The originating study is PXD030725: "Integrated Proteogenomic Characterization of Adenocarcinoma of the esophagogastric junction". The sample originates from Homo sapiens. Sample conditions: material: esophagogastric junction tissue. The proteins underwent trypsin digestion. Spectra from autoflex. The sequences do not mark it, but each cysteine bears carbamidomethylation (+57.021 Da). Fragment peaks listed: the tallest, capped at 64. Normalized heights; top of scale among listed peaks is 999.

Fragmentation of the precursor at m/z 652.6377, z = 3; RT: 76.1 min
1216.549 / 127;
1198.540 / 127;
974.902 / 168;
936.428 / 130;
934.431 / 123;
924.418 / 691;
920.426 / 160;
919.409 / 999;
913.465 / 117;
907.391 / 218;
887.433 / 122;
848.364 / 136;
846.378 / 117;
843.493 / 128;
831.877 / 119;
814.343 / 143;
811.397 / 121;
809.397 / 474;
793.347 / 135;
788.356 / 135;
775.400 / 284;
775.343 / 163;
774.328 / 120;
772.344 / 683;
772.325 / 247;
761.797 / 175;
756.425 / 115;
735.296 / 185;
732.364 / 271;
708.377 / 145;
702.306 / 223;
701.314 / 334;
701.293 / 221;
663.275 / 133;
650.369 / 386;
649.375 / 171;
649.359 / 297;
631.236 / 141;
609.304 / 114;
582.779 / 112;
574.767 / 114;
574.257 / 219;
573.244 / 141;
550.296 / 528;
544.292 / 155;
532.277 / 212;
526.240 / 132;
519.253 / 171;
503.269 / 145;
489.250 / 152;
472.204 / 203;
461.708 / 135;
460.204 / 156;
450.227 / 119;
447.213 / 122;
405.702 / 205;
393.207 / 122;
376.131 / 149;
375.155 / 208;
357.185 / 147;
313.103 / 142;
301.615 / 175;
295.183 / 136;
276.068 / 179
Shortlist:
* FDHAMVAFLDCVQQFK 99%
PTMs: only the fixed ones | Error: -8.0 ppm | Bonds covered: 8 of 15 | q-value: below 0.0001 | Taxon: Homo sapiens | Precursor neutral mass: 1954.891 Da | Residues the ladder does not order: F1-V6, F15-K16
Annotation: 460.204 [b8^2+], 519.253 [y8^2+], 550.296 [y4], 574.257 [b10^2+], 649.359 [y5], 701.314 [b6], 772.344 [b7], 809.397 [y6], 831.877 [b14^2+], 907.391 [y7-NH3], 919.409 [b8], 924.418 [y7]